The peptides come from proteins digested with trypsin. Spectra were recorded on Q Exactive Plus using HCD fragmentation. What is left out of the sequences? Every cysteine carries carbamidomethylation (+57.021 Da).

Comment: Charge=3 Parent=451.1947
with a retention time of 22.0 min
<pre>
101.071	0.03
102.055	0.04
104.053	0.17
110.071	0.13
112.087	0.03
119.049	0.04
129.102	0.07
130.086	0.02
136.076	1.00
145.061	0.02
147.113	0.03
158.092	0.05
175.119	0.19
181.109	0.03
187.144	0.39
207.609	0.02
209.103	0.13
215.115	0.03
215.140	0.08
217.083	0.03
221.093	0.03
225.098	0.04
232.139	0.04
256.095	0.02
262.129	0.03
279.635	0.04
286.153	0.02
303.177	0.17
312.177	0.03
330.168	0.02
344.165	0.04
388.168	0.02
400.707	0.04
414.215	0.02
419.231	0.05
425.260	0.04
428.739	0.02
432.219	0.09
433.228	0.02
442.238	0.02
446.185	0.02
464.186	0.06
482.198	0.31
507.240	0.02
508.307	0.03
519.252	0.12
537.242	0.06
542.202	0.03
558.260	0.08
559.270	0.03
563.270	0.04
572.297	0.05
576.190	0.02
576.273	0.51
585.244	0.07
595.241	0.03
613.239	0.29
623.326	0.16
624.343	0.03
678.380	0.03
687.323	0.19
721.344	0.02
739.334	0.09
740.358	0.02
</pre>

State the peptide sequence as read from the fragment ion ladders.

The precursor's neutral mass is 1350.562 Da, given m/z 451.1947 and charge 3+.

From a start of water plus a proton (19.018), the y ions read from the C-terminal end:
y1 175.119: +156.101 = R
y2 232.139: +57.020 = G
y3 303.177: +71.038 = A
y4 432.219: +129.042 = E
y5 519.252: +87.033 = S
y6 576.273: +57.021 = G
y7 739.334: +163.061 = Y
Intact peptide (MH+) less the final y ion: 612.24 = a gap, left open

Take a proton (1.007) as the start and read the b series from the N-terminus:
b2 209.103: +208.096 = possibly A + H (order not shown)
b(n) 482.198: +273.095 = possibly C(+57.02) + L/I, or S + W (order not shown)
b(n) 613.239: +131.041 = M

From these steps alone: {208.096}{273.095}MYGSEAGR.

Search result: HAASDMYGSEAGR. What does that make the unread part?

208.096 = HA (calculated 208.096)
273.095 = ASD (calculated 273.096)
Peptide mass: 1350.562 Da (calculated).

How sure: 99%
Labelled peaks: 102.055 (immonium E) | 104.053 (immonium M) | 110.071 (immonium H) | 112.087 (immonium R-NH3) | 136.076 (immonium Y) | 145.061 (int. GS) | 158.092 (y1-NH3) | 175.119 (y1) | 181.109 (a2) | 207.609 (y4-H2O++) | 209.103 (b2) | 215.115 (y2-NH3) | 217.083 (int. SE) | 221.093 (int. YG) | 232.139 (y2) | 262.129 (b3-H2O) | 279.635 (y6-H2O++) | 286.153 (y3-NH3) | 303.177 (y3) | 432.219 (y4) | 464.186 (b5-H2O) | 482.198 (b5) | 519.252 (y5) | 558.260 (y6-H2O) | 576.273 (y6) | 585.244 (a6) | 613.239 (b6) | 739.334 (y7)